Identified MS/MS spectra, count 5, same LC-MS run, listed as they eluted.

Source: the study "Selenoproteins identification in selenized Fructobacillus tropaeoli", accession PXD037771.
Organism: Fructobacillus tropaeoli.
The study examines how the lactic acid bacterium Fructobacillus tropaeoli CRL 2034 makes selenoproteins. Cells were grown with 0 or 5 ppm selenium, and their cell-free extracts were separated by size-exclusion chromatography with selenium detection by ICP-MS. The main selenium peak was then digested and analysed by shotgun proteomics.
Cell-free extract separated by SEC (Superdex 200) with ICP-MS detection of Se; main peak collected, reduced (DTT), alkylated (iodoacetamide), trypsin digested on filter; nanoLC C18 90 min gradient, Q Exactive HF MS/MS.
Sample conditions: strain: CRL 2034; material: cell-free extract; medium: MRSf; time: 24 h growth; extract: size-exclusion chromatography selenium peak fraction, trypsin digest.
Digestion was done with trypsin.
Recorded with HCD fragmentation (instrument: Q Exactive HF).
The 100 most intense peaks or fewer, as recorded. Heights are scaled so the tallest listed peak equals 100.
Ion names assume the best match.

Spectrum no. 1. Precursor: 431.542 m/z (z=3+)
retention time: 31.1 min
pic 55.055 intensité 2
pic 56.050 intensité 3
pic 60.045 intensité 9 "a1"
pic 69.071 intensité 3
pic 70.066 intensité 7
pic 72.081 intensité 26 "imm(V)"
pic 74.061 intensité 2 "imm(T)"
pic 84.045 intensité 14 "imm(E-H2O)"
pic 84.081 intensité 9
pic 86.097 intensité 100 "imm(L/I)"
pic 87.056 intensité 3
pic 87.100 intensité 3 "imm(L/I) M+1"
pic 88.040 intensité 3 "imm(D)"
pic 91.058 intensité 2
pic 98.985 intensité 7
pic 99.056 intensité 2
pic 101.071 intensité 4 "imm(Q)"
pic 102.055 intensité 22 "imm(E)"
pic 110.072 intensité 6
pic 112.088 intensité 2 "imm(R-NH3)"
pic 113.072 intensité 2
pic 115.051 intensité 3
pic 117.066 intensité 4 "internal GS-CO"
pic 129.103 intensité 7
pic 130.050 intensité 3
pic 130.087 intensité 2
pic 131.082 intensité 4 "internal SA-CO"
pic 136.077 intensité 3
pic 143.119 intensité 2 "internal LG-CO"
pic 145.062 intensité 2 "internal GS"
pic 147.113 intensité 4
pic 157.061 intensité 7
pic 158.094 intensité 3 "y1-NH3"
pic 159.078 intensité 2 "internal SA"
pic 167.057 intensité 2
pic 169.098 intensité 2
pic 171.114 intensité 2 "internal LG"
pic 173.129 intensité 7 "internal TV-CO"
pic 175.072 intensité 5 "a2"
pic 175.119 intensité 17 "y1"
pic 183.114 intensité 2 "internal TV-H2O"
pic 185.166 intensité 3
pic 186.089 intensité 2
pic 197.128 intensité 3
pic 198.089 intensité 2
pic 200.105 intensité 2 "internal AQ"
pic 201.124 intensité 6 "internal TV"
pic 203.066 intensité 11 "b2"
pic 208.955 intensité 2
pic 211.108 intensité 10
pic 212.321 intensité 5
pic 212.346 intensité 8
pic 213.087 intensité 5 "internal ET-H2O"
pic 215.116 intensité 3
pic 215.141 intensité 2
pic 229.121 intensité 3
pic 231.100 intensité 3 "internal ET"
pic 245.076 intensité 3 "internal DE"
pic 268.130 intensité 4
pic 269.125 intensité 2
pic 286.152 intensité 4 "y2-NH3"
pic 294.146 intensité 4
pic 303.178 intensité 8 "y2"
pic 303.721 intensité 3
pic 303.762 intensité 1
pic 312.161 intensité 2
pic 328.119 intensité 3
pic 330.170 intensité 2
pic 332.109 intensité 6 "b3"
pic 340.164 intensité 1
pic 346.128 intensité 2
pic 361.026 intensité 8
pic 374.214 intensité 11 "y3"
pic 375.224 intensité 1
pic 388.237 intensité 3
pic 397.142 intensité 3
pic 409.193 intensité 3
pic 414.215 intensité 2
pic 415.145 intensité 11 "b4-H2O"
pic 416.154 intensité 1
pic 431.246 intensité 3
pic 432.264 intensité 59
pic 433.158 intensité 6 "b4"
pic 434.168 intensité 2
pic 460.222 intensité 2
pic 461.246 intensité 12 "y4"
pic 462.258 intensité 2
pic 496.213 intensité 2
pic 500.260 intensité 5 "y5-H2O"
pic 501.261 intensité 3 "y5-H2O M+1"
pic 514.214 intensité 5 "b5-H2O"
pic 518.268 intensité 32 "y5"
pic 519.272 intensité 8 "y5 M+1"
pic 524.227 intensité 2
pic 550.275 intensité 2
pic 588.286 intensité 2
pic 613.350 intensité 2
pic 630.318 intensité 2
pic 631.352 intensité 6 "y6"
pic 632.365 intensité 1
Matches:
1. SDETVELGSAQR picked at isotope +1 (near certain, 99%)

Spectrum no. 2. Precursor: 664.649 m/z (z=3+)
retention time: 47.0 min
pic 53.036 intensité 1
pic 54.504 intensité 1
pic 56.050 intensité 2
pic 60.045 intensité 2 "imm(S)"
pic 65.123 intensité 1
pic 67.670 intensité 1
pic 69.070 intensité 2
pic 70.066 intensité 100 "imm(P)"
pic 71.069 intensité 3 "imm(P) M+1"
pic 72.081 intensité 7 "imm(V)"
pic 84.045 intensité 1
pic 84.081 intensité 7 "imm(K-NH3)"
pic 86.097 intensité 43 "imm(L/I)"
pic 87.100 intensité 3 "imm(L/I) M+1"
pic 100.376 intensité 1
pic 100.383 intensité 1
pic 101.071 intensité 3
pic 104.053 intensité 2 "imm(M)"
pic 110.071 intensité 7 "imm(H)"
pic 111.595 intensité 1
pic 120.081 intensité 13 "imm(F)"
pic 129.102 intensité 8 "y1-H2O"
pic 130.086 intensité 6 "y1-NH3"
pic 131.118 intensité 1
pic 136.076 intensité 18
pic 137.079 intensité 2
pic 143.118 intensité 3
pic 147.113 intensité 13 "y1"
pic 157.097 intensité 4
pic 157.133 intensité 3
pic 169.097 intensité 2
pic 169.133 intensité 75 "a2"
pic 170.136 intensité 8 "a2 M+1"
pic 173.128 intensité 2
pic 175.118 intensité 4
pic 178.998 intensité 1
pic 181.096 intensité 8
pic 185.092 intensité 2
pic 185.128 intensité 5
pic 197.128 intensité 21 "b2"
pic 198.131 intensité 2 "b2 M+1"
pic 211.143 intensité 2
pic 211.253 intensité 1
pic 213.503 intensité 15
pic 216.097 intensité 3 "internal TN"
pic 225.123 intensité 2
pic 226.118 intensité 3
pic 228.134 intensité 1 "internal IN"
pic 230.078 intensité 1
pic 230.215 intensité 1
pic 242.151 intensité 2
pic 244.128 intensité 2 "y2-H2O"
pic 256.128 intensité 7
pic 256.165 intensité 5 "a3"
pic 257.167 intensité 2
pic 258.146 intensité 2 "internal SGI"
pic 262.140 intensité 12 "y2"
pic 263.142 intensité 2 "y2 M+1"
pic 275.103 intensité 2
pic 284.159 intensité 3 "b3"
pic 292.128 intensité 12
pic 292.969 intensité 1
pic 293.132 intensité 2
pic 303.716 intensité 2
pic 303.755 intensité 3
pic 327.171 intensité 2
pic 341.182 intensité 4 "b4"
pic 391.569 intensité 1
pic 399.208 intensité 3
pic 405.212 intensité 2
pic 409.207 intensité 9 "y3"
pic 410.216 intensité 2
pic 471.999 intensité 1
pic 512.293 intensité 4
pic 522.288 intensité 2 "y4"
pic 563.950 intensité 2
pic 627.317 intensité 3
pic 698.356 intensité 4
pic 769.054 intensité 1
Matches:
1. PVSGINGSGMHTNMSLFDK (very likely, 90%)

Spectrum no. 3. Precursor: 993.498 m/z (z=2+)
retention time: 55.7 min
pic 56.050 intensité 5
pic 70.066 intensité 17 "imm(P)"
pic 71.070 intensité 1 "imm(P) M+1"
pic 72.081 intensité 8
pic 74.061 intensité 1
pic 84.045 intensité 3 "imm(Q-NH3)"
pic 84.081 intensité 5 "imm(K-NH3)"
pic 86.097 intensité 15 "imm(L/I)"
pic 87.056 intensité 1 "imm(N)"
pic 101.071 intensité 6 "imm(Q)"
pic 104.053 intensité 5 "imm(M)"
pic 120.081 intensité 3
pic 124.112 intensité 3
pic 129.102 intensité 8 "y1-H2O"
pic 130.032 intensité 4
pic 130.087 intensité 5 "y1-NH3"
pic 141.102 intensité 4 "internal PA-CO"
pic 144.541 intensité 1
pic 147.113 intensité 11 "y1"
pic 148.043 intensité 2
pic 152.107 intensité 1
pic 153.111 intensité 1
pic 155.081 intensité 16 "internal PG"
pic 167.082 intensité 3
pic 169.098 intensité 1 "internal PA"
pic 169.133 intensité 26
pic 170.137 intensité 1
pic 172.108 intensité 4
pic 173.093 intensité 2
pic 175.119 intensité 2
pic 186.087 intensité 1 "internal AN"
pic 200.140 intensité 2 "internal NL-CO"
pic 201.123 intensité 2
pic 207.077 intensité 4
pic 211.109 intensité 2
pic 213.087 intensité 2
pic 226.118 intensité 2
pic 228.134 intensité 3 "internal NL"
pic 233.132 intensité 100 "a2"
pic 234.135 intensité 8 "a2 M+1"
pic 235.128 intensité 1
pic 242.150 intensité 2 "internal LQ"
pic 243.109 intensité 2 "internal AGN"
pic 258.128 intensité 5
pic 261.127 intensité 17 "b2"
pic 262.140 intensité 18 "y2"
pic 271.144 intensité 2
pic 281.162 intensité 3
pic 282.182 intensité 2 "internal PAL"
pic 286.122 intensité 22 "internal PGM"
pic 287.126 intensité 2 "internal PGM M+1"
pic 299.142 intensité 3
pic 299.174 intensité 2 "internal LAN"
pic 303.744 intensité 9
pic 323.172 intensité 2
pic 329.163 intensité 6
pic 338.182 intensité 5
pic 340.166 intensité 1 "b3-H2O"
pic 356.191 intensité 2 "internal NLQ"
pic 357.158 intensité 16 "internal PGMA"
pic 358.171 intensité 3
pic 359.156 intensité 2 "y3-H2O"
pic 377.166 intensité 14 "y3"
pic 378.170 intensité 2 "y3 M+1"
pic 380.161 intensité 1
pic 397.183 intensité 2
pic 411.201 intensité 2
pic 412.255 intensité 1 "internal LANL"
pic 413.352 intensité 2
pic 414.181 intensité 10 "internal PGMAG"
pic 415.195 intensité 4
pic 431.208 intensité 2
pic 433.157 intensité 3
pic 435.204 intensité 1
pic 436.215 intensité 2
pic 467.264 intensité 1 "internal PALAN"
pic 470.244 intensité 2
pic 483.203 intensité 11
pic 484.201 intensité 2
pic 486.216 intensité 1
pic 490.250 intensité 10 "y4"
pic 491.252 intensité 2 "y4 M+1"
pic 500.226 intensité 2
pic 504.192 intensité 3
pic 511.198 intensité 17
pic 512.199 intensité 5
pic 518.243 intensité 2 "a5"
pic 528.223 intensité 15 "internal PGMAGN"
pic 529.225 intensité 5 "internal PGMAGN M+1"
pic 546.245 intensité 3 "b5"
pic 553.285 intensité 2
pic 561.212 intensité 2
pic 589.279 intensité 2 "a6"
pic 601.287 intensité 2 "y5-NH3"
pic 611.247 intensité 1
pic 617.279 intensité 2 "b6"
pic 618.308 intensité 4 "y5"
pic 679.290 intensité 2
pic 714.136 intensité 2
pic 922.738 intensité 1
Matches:
1. M[Oxidation]IPGMAGNPALANLQIDDK picked at isotope +1 (near certain, 98%)

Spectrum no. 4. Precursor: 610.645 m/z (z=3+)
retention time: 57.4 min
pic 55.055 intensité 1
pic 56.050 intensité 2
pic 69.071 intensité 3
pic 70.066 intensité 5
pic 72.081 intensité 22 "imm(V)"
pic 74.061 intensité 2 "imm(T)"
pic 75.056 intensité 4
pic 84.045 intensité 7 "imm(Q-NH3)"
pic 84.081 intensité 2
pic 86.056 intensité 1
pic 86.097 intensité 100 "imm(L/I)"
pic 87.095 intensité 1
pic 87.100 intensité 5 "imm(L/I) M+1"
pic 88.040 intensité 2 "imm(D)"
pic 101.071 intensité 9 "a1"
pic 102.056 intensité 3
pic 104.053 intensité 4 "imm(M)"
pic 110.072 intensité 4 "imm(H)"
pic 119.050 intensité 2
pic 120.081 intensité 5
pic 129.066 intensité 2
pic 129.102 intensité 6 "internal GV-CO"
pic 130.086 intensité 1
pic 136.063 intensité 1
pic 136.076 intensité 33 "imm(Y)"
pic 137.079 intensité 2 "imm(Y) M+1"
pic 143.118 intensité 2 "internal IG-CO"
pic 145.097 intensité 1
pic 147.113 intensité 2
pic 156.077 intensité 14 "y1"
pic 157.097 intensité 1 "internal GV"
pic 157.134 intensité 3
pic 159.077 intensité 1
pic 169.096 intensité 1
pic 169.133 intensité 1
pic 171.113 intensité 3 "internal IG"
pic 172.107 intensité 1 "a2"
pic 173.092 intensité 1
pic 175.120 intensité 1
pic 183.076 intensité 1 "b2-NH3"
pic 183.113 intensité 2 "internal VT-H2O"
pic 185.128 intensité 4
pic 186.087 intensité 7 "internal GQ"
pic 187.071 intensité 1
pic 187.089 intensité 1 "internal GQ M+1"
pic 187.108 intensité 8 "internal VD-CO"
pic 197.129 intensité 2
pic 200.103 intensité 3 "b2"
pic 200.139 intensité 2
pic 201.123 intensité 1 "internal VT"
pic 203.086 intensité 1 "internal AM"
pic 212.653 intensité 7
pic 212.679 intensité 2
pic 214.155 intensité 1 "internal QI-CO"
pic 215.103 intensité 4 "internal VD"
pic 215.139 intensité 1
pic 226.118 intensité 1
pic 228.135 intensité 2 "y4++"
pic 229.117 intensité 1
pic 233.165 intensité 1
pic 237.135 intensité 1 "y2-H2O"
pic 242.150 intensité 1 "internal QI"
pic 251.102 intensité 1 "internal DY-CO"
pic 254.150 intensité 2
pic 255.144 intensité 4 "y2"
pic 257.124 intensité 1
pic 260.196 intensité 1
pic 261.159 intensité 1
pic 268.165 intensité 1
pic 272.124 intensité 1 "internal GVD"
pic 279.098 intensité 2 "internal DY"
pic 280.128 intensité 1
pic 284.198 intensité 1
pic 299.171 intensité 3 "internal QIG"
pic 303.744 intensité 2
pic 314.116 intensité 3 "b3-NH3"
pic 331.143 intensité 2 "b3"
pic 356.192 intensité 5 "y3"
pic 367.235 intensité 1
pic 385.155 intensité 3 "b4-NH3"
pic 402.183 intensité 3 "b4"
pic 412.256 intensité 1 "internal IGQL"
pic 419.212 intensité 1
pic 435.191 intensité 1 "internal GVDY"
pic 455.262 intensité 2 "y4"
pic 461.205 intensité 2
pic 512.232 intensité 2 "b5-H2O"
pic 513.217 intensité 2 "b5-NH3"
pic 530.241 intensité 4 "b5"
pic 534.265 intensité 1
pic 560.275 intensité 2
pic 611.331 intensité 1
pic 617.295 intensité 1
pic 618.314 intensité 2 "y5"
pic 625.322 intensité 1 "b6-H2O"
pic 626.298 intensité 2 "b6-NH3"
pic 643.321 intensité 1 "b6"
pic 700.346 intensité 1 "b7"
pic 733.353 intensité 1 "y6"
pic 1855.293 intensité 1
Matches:
1. QAMAQIGQLGVDYVTVH (near certain, 99%)

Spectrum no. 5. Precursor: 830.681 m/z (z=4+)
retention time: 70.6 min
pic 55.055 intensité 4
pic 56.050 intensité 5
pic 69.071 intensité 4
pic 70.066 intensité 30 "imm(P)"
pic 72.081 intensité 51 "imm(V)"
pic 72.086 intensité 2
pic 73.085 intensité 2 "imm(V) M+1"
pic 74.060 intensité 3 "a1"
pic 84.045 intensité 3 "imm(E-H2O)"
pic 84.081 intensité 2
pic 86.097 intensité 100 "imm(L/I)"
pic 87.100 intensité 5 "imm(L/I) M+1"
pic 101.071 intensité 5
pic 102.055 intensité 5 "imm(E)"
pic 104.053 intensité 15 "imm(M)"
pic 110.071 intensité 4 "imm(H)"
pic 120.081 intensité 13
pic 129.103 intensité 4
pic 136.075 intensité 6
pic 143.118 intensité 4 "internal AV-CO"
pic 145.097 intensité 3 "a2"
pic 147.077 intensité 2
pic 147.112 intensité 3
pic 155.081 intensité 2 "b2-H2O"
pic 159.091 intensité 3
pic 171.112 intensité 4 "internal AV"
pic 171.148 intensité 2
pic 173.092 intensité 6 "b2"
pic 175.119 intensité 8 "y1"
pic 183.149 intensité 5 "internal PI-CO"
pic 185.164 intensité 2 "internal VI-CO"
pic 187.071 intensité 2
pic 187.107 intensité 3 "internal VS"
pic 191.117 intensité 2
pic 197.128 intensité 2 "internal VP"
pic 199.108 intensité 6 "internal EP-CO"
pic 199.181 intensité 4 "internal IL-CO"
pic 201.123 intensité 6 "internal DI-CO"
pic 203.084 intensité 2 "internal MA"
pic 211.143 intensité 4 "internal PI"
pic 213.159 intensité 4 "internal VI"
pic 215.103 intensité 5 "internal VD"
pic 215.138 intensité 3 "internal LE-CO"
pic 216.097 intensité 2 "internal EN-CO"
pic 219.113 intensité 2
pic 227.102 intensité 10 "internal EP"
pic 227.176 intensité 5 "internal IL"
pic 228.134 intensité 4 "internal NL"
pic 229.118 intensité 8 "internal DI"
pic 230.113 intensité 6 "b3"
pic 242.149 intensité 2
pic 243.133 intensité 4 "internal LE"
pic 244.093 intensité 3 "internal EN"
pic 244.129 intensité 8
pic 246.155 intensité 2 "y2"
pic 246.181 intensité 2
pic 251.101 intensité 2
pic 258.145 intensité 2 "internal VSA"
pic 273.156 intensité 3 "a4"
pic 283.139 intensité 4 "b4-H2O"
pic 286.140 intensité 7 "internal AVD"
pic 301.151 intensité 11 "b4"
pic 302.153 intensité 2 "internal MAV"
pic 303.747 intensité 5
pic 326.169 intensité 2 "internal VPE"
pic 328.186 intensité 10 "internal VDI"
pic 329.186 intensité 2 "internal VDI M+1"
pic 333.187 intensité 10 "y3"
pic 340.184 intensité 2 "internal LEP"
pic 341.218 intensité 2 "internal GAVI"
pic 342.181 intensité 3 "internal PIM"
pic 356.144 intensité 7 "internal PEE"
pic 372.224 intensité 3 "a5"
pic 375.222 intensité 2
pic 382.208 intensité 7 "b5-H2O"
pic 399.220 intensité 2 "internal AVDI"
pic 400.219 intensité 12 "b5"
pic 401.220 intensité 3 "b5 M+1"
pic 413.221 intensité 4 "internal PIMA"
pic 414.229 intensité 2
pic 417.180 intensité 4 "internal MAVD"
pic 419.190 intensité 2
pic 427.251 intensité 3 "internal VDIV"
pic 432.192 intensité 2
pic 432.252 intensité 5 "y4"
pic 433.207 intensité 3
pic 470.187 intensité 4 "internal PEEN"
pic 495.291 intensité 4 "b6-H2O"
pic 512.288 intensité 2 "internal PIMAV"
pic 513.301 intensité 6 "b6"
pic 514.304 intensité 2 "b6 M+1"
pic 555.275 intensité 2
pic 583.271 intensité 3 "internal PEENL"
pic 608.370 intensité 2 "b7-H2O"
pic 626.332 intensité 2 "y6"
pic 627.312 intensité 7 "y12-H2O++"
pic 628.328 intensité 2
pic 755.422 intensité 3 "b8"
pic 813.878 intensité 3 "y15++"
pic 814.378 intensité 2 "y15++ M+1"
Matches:
1. TAGAVILEPIMAVDIVVPEENLGDVM[Oxidation]GHVSAR picked at isotope +1 (very likely, 85%)
2. anything else (long shot, 15%)